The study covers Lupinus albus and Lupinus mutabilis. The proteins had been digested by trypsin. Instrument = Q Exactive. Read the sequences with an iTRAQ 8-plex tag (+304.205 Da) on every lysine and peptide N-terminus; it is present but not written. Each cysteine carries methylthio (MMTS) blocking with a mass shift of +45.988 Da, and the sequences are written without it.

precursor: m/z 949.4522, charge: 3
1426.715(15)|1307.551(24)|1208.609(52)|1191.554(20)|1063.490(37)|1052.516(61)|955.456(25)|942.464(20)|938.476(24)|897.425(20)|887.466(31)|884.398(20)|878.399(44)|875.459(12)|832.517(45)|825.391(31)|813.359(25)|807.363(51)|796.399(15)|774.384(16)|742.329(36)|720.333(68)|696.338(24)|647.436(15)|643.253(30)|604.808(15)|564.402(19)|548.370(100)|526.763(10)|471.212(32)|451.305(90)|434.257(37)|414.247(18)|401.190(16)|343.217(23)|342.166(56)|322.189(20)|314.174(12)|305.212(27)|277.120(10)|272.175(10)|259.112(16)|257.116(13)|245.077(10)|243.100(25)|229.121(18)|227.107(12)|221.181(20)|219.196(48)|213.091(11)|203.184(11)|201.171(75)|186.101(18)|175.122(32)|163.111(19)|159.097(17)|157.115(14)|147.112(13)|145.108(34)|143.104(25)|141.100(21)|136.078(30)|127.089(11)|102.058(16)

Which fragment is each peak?
y1 = 175.122 | y2 = 322.189 | y6 = 720.333 | y7 = 807.363 | y8 = 878.399 | y10 = 1063.490 | y12 = 1307.551 | b1 = 434.257 | b3 = 696.338 | b4 = 825.391 | b5 = 938.476 | b6 = 1052.516 | b8 = 1208.609 | b10 = 1426.715 | tag ion = 305.212

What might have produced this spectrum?
  EFDELNVGFALDEGQASPGDEFR, very high

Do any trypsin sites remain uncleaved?
Missed cleavages: none.

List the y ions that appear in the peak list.
y1, y2, y6, y7, y8, y10 and y12.

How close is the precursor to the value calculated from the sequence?
-0.1 ppm, based on a calculated m/z of 949.4523.

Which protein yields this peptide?
N-acyl-aliphatic-L-amino acid amidohydrolase (Lalb_Chr10g0101881, A0A6A4PX05, Lupinus albus), residues 184 to 206 (other genes whose proteins hold it: 1).